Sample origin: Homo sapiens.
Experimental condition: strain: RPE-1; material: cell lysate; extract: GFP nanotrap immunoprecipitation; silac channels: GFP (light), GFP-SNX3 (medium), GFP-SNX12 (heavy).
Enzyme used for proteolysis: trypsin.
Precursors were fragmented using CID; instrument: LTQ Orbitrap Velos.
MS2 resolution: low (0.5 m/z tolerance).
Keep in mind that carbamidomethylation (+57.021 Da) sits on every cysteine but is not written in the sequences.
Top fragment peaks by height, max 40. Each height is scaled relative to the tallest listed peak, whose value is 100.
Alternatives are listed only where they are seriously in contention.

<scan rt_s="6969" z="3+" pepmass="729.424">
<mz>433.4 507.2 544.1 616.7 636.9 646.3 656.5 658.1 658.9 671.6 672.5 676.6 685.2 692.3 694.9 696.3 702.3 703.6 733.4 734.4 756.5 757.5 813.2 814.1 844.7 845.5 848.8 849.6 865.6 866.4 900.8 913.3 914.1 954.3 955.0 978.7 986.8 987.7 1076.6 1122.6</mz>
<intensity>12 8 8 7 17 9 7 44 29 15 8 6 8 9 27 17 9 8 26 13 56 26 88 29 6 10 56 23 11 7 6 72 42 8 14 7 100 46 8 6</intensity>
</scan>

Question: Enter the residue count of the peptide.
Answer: Peptide length = 19 residues.

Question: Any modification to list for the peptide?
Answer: Yes. Reportable: oxidation on M3, a SILAC label on K13 and a heavy SILAC label on R19.

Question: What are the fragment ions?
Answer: 507.2 = y4, 733.4 = y6, 865.6 = y7, 433.4 = y7^2, 978.7 = y8, 671.6 = y11^2, 756.5 = y13^2, 813.2 = y14^2, 848.8 = y15^2, 913.3 = y16^2, 986.8 = y17^2, 658.1 = y17^3, 845.5 = b8, 954.3 = b17^2, 544.1 = b5-H2O, 734.4 = y6 iso1, 866.4 = y7 iso1

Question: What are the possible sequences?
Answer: TLM(ox)EALVASYLIK(+4)PEVQVR(+6) (secure, 99%)

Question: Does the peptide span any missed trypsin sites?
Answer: The peptide contains none.